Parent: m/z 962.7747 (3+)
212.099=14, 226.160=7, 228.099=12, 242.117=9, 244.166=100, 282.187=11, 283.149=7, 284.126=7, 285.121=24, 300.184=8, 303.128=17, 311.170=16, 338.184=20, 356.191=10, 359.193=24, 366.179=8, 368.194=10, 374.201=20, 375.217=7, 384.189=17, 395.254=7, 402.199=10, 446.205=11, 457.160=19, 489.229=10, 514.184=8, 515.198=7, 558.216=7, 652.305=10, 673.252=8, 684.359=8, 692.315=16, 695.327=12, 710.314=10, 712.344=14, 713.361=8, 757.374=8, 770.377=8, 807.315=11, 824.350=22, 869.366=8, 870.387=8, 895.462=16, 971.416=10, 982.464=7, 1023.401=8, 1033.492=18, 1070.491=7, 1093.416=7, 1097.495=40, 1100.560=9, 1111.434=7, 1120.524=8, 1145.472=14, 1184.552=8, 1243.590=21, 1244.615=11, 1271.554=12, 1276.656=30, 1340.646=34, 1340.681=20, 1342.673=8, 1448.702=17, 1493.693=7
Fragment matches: 244.166 y2, 359.193 y3, 895.462 y7, 1340.646 y12, 303.128 b4, 402.199 b5, 1276.656 y12-CH4SO, 228.099 b3-H2O, 285.121 b4-H2O, 384.189 b5-H2O, 284.126 int. GPE, 311.170 int. VPN, 368.194 int. GVPN, 446.205 int. PGSGF, 457.160 int. PEDD, 515.198 int. GFYM[Oxidation]
Peptide: GSTGVPNVGPEDDFSSPGSGFYM[Oxidation]LLDPK (90%)
Calculated monoisotopic mass: 2885.3066 Da; Intensity explained: 40%; Cleavages seen: 6 of 27; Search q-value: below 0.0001; Observed mass: 2885.302 Da

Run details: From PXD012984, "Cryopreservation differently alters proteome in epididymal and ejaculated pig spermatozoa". Sample species: Sus scrofa domesticus. The proteins were cleaved with trypsin. Acquired on TripleTOF 5600.